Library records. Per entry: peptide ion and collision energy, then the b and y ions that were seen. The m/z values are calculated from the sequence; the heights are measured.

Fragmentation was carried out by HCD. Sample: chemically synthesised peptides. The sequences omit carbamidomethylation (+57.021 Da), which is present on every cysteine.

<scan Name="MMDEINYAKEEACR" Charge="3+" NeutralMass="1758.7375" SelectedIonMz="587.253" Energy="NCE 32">
<MZ>175.119 263.088 335.150 378.115 396.687 406.187 513.737 535.229 570.759 627.301 664.272 691.822 749.336 792.367 814.856 863.404 1026.467 1140.510</MZ>
<relInt>39 11 3 3 5 16 10 21 28 34 43 22 100 48 56 57 31 36</relInt>
<label>"y1" "b2" "y2" "b3" "y6(2+)" "y3" "y8(2+)" "y4" "y9(2+)" "y10(2+)" "y5" "y11(2+)" "y12(2+)" "y6" "y13(2+)" "y7" "y8" "y9"</label>
</scan>

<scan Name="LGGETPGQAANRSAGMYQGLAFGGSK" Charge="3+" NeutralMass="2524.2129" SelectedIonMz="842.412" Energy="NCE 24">
<MZ>147.113 171.113 228.134 348.188 357.177 458.225 495.256 514.264 555.277 566.293 612.299 620.307 655.826 684.337 736.399 740.357 749.857 765.380 811.394 822.402 831.389 857.920 864.457 893.439 895.418 957.468 980.471 985.979 1027.521 1034.505 1085.029 1149.550 1178.061 1206.572 1215.583</MZ>
<relInt>1 4 4 3 9 16 3 1 1 4 1 1 3 3 6 2 3 1 2 6 4 8 4 11 2 2 1 8 5 100 14 1 3 7 3</relInt>
<label>"y1" "b2" "b3" "y4" "b4" "b5" "y5" "y10(2+)" "b6" "y6" "b7" "b13(2+)" "b14(2+)" "b15(2+)" "y8" "b8" "b16(2+)" "y15(2+)" "b9" "y16(2+)" "b17(2+)" "y17(2+)" "y9" "y18(2+)" "b18(2+)" "y19(2+)" "b20(2+)" "y20(2+)" "y10" "y21(2+)" "y22(2+)" "y23(2+)" "y24(2+)" "y25(2+)" "y12"</label>
</scan>

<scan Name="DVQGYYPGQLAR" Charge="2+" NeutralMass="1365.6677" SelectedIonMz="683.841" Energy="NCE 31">
<MZ>175.119 215.103 246.156 321.190 343.161 359.240 400.183 402.722 487.299 544.320 563.246 576.793 641.373 726.309 804.436 967.500 1024.521 1152.580</MZ>
<relInt>5 15 3 8 9 3 18 2 1 6 4 1 100 1 56 20 64 10</relInt>
<label>"y1" "b2" "y2" "y6(2+)" "b3" "y3" "b4" "y7(2+)" "y4" "y5" "b5" "y10(2+)" "y6" "b6" "y7" "y8" "y9" "y10"</label>
</scan>

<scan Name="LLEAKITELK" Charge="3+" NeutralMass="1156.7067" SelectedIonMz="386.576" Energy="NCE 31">
<MZ>147.113 227.175 260.197 356.218 366.237 389.239 401.755 427.255 466.277 490.287 522.819 555.350 603.371 668.434 731.466 802.503 898.524 931.546</MZ>
<relInt>76 21 100 5 17 13 24 4 13 73 27 12 86 1 32 54 3 17</relInt>
<label>"y1" "b2" "y2" "b3" "y6(2+)" "y3" "y7(2+)" "b4" "y8(2+)" "y4" "y9(2+)" "b5" "y5" "b6" "y6" "y7" "b8" "y8"</label>
</scan>

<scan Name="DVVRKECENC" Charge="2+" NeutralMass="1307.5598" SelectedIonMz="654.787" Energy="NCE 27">
<MZ>179.048 215.103 293.091 314.171 422.134 444.224 470.272 498.205 508.745 547.740 565.767 582.165 597.274 598.367 711.207 727.410 839.302 887.440 995.403 1016.483 1094.472 1130.526</MZ>
<relInt>66 41 58 9 7 4 22 7 33 21 100 21 66 20 4 30 14 14 10 41 7 29</relInt>
<label>"y1" "b2" "y2" "b3" "y3" "b7(2+)" "b4" "y7(2+)" "b8(2+)" "y8(2+)" "b9(2+)" "y4" "y9(2+)" "b5" "y5" "b6" "y6" "b7" "y7" "b8" "y8" "b9"</label>
</scan>

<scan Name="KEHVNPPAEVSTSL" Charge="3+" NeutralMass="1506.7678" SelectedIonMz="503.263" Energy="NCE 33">
<MZ>110.071 132.102 219.134 247.640 258.145 304.661 320.182 353.188 401.714 407.214 437.233 494.272 501.754 551.288 594.804 608.315 645.328 688.844 705.368 706.362 802.421 873.458 1002.500 1101.569 1188.601</MZ>
<relInt>8 60 71 1 4 11 5 19 13 1 28 26 100 28 7 34 2 1 6 2 1 9 27 4 1</relInt>
<label>"immonium H" "y1" "y2" "b4(2+)" "b2" "b5(2+)" "y3" "b6(2+)" "b7(2+)" "y4" "b8(2+)" "b4" "b9(2+)" "b10(2+)" "b11(2+)" "b5" "b12(2+)" "b13(2+)" "b6" "y7" "b7" "b8" "b9" "b10" "b11"</label>
</scan>

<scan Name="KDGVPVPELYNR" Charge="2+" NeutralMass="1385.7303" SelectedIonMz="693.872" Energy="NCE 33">
<MZ>175.119 244.129 289.162 301.151 396.206 400.219 445.740 452.225 494.267 497.272 543.801 565.309 596.340 694.352 791.405 822.436 890.473 935.520 987.526 1086.594 1098.583 1143.616 1212.626 1258.643</MZ>
<relInt>2 22 1 3 3 11 1 1 1 1 1 5 4 20 22 1 3 1 100 1 1 8 1 7</relInt>
<label>"y1" "b2" "y2" "b3" "y6(2+)" "b4" "y7(2+)" "y3" "y8(2+)" "b5" "y9(2+)" "y4" "b6" "y5" "y6" "b8" "y7" "b9" "y8" "y9" "b10" "y10" "b11" "y11"</label>
</scan>